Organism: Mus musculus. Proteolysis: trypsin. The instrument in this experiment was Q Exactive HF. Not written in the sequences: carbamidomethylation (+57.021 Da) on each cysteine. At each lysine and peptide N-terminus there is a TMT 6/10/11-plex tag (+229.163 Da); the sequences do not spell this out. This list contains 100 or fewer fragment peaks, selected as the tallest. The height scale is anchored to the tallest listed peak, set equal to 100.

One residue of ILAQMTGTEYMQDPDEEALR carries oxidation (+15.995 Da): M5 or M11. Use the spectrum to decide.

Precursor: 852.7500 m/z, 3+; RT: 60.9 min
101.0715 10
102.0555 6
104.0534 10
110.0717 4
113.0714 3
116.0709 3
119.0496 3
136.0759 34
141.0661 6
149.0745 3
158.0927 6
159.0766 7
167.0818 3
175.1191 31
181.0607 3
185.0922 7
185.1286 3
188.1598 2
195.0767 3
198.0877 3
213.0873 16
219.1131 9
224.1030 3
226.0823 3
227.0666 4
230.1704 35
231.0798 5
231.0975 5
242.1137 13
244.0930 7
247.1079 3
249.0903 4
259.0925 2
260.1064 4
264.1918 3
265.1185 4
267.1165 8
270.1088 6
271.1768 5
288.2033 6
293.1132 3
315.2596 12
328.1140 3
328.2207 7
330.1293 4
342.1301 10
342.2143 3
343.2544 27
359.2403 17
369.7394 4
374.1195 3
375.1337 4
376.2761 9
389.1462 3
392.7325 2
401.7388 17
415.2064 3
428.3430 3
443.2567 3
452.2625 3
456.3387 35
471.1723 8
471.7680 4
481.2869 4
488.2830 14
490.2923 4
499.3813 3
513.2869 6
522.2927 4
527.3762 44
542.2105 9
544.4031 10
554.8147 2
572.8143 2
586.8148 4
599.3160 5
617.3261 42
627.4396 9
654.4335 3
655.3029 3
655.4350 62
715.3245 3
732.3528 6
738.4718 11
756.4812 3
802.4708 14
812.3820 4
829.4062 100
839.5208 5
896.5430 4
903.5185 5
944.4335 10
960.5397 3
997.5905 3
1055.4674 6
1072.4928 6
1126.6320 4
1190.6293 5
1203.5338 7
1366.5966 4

A fit to b5 at 802.4708, b6 at 903.5185 and y10 at 1203.5338 is obtained with M5 and not with M11. The site is M5, and the peptide is written ILAQM(ox)TGTEYMQDPDEEALR.

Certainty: 0.99
Marked peaks: y7 (829.4062); b4 (655.4350); b3 (527.3762); y5 (617.3261); cleaved tag (230.1704); b2 (456.3387); imm(Y) (136.0759); y1 (175.1191); b1 (343.2544); y3 (359.2403); int. DP (213.0873); b5 (802.4708); y4 (488.2830); a1 (315.2596); b5-CH4SO (738.4718); y8 (944.4335); imm(Q) (101.0715); imm(M) (104.0534); int. PDE (342.1301); a4 (627.4396); int. PDEEA (542.2105); int. PDEE (471.1723); int. DP-CO (185.0922); int. QD (244.0930); y10 (1203.5338); int. TG (159.0766); y6 (732.3528); y9-NH3 (1055.4674); imm(E) (102.0555); y9 (1072.4928); y1-NH3 (158.0927); int. TG-H2O (141.0661); y2 (288.2033); int. TE (231.0975); b6 (903.5185); y5-H2O (599.3160); b6-CH4SO (839.5208); int. M(ox)T-H2O (231.0798); y2-NH3 (271.1768); b9 (1190.6293); b9-CH4SO (1126.6320); y7-NH3 (812.3820); int. EY-CO (265.1185); int. MQD (375.1337); int. MQ (260.1064); int. EEA (330.1293); y11 (1366.5966); b7-CH4SO (896.5430); int. M(ox)T (249.0903); y7^2 (415.2064); a2 (428.3430); b8-CH4SO (997.5905); b7 (960.5397); int. DEE (374.1195); a3 (499.3813); int. EY (293.1132); y6-NH3 (715.3245); int. LA (185.1286); int. DPD (328.1140); y3-NH3 (342.2143); int. EE (259.0925)